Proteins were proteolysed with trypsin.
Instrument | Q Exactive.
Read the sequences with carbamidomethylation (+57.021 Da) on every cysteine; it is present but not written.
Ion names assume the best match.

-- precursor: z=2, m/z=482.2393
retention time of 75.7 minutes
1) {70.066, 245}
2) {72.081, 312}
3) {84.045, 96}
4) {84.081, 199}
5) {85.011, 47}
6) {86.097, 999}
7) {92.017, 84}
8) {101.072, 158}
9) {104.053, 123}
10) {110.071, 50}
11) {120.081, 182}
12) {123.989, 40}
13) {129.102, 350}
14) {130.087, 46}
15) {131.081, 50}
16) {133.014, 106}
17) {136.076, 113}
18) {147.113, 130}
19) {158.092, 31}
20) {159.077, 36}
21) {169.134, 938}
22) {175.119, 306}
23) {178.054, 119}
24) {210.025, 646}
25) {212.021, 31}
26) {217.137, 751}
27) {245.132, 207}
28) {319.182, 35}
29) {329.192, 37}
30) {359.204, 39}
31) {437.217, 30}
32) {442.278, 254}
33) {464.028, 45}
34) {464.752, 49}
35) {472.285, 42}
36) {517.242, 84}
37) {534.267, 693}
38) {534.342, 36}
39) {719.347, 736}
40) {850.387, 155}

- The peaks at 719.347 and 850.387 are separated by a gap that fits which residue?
  The observed gap, 131.040, agrees with the residue mass of methionine (M), 131.040.

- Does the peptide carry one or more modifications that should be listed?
  No, none.

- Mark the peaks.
  70.066 -> imm. P | 84.045 -> imm. Q-NH3 | 86.097 -> imm. L/I | 101.072 -> imm. Q | 104.053 -> imm. M | 120.081 -> imm. F | 158.092 -> y(1)-NH3 | 175.119 -> y(1) | 217.137 -> a(2) | 245.132 -> b(2) | 437.217 -> y(3) | 517.242 -> y(4)-NH3 | 534.267 -> y(4) | 719.347 -> y(6) | 850.387 -> y(7)

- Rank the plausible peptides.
  - LMGQPFDR [0.99]